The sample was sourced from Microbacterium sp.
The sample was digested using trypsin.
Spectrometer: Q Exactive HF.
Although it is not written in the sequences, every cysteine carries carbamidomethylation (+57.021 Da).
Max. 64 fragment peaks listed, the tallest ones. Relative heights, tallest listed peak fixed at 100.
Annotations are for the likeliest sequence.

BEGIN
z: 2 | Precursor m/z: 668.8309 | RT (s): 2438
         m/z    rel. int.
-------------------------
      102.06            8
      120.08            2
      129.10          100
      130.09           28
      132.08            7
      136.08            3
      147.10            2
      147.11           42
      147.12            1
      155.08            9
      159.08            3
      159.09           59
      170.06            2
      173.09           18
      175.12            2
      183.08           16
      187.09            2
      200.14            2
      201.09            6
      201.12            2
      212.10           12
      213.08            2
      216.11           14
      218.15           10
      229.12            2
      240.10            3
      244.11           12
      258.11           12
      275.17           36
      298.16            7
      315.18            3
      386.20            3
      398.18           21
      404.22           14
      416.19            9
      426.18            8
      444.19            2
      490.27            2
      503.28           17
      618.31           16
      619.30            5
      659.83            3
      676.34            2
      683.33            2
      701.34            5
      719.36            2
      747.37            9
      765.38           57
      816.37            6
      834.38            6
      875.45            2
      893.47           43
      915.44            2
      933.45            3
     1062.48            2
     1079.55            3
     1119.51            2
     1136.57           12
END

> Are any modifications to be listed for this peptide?
No reportable modification.

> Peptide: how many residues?
The peptide is 12 residues long.

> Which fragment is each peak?
147.11 y1, 218.15 y2, 275.17 y3, 404.22 y4, 503.28 y5, 618.31 y6, 765.38 y7, 893.47 y8, 1079.55 y9, 1136.57 y10, 201.09 b2, 258.11 b3, 444.19 b4, 719.36 b6, 834.38 b7, 933.45 b8, 1119.51 b10, 129.10 y1-H2O, 130.09 y1-NH3, 200.14 y2-H2O, 201.12 y2-NH3, 386.20 y4-H2O, 747.37 y7-H2O, 183.08 b2-H2O, 240.10 b3-H2O, 426.18 b4-H2O, 701.34 b6-H2O, 816.37 b7-H2O, 915.44 b8-H2O, 102.06 a1, 173.09 a2, 416.19 a4, 659.83 p-H2O 2+, 216.11 internal-GW-CO, 229.12 internal-VE, 244.11 internal-GW, 315.18 internal-WK, 490.27 internal-KFDV, 120.08 imm. F, 159.09 imm. W

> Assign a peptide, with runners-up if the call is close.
{"EAGWKFDVEGAK": "confident"}

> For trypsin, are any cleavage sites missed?
Count: 1. Location: after K5.

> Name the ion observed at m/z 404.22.
That peak, m/z 404.22, is y4: the last 4 residues (EGAK), charge 1+.

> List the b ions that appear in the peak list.
b2, b3, b4, b6, b7, b8 and b10.